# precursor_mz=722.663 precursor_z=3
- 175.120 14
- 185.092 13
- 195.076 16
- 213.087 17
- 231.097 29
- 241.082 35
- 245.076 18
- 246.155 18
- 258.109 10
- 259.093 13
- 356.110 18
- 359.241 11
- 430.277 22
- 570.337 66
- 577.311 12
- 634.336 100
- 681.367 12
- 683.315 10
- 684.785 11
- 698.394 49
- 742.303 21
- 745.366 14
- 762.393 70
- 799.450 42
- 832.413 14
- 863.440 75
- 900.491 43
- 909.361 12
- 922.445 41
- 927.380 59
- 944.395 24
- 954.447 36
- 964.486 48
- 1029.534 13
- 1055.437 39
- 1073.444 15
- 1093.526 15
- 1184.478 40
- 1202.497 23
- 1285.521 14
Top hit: EEDETRGQQETTQGM[+15.9949]ALAR, 99%
PTMs: oxidation on M15
Intensity explained: 86%
Bonds covered: 12 of 18
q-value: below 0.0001
Taxon: Sordaria macrospora
Neutral mass: 2164.967 Da
Specificity: one end was not made by the enzyme
Residues whose order the peaks leave open: D3-E4, T5-Q9
Labelled peaks: 175.120 = y(1), 231.097 = a(2), 241.082 = b(2)-H2O, 245.076 = int ED, 246.155 = y(2), 258.109 = int QE, 259.093 = b(2), 356.110 = b(3)-H2O, 359.241 = y(3), 430.277 = y(4), 570.337 = y(6)-CH4SO, 577.311 = y(5), 634.336 = y(6), 698.394 = y(7)-CH4SO, 742.303 = b(6)-H2O, 745.366 = y(7)-NH3, 762.393 = y(7), 832.413 = y(15)^2, 863.440 = y(8), 900.491 = y(9)-CH4SO, 922.445 = y(17)-CH4SO^2, 927.380 = b(8)-H2O, 954.447 = y(17)^2, 964.486 = y(9), 1029.534 = y(10)-CH4SO, 1055.437 = b(9)-H2O, 1073.444 = b(9), 1093.526 = y(10), 1184.478 = b(10)-H2O, 1202.497 = b(10), 1285.521 = b(11)-H2O

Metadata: Origin (species): Sordaria macrospora. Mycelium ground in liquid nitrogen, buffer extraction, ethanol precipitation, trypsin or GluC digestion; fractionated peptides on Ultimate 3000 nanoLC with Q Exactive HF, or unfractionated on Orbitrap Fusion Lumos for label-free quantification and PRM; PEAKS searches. Recorded for this sample: strain: R19027 (wild type); genotype: wild type; genome: PRJNA391581; material: mycelium; time: 7 days; medium: BMM liquid medium; method: trypsin digestion, pH 8. Enzymatic digestion was performed using trypsin.